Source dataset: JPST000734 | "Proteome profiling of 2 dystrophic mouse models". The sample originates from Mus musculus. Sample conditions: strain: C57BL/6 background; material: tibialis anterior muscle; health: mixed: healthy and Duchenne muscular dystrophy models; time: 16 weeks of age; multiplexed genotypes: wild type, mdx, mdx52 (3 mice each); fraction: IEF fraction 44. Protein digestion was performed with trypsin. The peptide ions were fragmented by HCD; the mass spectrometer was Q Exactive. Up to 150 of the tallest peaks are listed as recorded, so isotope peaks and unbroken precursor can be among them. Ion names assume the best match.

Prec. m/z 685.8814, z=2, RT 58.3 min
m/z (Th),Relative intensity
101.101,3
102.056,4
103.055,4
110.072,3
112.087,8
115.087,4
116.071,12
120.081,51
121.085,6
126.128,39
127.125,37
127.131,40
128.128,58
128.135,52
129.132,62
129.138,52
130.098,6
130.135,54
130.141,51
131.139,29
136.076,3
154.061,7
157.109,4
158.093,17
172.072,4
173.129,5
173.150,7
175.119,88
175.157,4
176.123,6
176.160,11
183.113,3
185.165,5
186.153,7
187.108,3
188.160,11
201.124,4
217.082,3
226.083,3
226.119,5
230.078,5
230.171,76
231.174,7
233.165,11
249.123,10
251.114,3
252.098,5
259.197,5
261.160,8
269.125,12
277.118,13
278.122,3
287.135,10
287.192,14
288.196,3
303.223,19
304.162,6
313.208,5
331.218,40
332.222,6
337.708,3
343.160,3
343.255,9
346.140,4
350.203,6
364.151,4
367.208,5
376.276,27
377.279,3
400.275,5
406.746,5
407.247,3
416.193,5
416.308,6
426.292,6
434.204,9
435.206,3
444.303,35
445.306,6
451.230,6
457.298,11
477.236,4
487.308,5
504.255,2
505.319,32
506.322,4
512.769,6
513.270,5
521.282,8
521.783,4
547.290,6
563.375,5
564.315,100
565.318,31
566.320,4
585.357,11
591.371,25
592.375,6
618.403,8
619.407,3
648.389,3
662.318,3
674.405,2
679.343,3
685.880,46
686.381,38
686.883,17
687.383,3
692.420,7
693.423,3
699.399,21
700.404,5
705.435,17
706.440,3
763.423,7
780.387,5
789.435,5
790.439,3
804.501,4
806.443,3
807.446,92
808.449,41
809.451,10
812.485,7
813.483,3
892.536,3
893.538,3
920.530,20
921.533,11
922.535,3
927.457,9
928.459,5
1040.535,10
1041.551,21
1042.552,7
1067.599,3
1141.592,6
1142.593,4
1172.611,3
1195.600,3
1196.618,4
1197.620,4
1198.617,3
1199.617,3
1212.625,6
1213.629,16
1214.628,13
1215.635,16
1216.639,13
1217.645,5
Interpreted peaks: 175.119 y1 +R, 304.162 y2 +E, 451.230 y3 +F, 564.315 y4 +L, 679.343 y5 +D, 780.387 y6 +T, 927.457 y7 +F, 1040.535 y8 +L, 331.218 b1 +(tmt)-T, 444.303 b2 +L, 591.371 b3 +F, 692.420 b4 +T, 807.446 b5 +D, 920.530 b6 +L, 1067.599 b7 +F, 157.109 y1-H2O, 158.093 y1-NH3, 287.135 y2-NH3, 434.204 y3-NH3, 547.290 y4-NH3, 662.318 y5-NH3, 426.292 b2-H2O, 674.405 b4-H2O, 789.435 b5-H2O, 303.223 a1, 416.308 a2, 563.375 a3, 892.536 a6, 685.880 parent^2, 217.082 int(TD), 233.165 int(LF-CO), 249.123 int(FT), 261.160 int(LF), 277.118 int(FE), 346.140 int(FTD-H2O), 364.151 int(FTD), 477.236 int(LFTD), 102.056 imm E, 112.087 imm R-NH3, 120.081 imm F, 230.171 tag ion, 126.128 reporter, 127.125 reporter, 127.131 reporter, 128.128 reporter, 128.135 reporter, 129.132 reporter, 129.138 reporter, 130.135 reporter, 130.141 reporter, 131.139 reporter, 121.085 imm F iso1, 176.123 y1 iso1, 231.174 tag ion iso1, 278.122 int(FE) iso1, 332.222 b1 iso1, 435.206 y3-NH3 iso1, 445.306 b2 iso1, 565.318 y4 iso1, 566.320 y4 iso2, 592.375 b3 iso1, 686.381 parent^2 iso1, 686.883 parent^2 iso2, 687.383 parent^2 iso3, 693.423 b4 iso1, 790.439 b5-H2O iso1, 808.449 b5 iso1, 809.451 b5 iso2, 893.538 a6 iso1, 921.533 b6 iso1, 922.535 b6 iso2, 928.459 y7 iso1
Sequence: (tmt)-TLFTDLFER
Estimated confidence: 0.99
Lower-ranked matches: none found
Formula: C61[13C]4H100N13[15N]O18 | Mass error: +2.8 ppm | Intensity explained: 73% | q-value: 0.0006 | Protein: Casein kinase I isoform gamma-1 (Csnk1g1, Q8BTH8) | Residues the ladder does not order: none